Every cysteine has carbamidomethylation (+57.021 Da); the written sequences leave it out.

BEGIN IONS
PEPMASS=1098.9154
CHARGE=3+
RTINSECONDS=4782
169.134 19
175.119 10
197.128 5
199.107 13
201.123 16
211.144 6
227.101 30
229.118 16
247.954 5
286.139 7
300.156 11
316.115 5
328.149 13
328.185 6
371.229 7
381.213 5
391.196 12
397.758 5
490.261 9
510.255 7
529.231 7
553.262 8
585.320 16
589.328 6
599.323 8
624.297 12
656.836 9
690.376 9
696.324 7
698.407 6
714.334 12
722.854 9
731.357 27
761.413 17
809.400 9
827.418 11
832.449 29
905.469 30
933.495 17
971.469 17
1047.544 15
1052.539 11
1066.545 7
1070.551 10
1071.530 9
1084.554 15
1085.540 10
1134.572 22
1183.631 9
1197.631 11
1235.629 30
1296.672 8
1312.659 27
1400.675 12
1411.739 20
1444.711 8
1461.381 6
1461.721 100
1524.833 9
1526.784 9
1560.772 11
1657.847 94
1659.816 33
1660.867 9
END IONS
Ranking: {"EVLGEEGIKELDVIIPVPETSNTAATVVSER": "near certain, 99%"}
PTMs: none; Monoisotopic mass: 3293.7242 Da; Mass error: +0.0 ppm; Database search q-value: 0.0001; Source protein: Amidophosphoribosyltransferase (MMYC01_208106, A0A175W0Z7); Position in protein: 296-326; Precursor neutral mass: 3293.724 Da; Order not shown by the fragments: E1-V2, L3-G7, K9-E10, P18-E19, S29-E30
Identified fragments: PV-CO internal = 169.134, y1+ = 175.119, PV internal = 197.128, PE-CO internal = 199.107, a2+ = 201.123, IP internal = 211.144, PE internal = 227.101, b2+ = 229.118, LGE internal = 300.156, GEE internal = 316.115, PET internal = 328.149, LDV internal = 328.185, IKE internal = 371.229, y7++ = 381.213, y3+ = 391.196, y4+ = 490.261, b5-H2O+ = 510.255, y5+ = 589.328, b11++ = 599.323, b12++ = 656.836, y6+ = 690.376, b7-H2O+ = 696.324, b7+ = 714.334, y14-NH3++ = 722.854, y14++ = 731.357, y7+ = 761.413, b8-H2O+ = 809.400, b8+ = 827.418, y8+ = 832.449, y9+ = 933.495, y10+ = 1047.544, b10-H2O+ = 1066.545, b10+ = 1084.554, y11+ = 1134.572, b11+ = 1197.631, y12+ = 1235.629, b12+ = 1312.659, b13+ = 1411.739, y14-NH3+ = 1444.711, y14+ = 1461.721, b14+ = 1524.833, y15+ = 1560.772, y16+ = 1657.847

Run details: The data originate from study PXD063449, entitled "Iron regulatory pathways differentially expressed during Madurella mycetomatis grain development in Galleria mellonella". Material from Madurella mycetomatis was analysed. Conditions of this sample: strain: MM55; material: mycelia; treatment: iron limitation; time: 7 days; medium: iron-deplete yeast nitrogen base with glucose and glutamine, pH 6.5; extract: SDS lysate, FASP tryptic digest. Peptides were generated by digestion with trypsin. Instrument used: Q Exactive. Fragmentation used: HCD.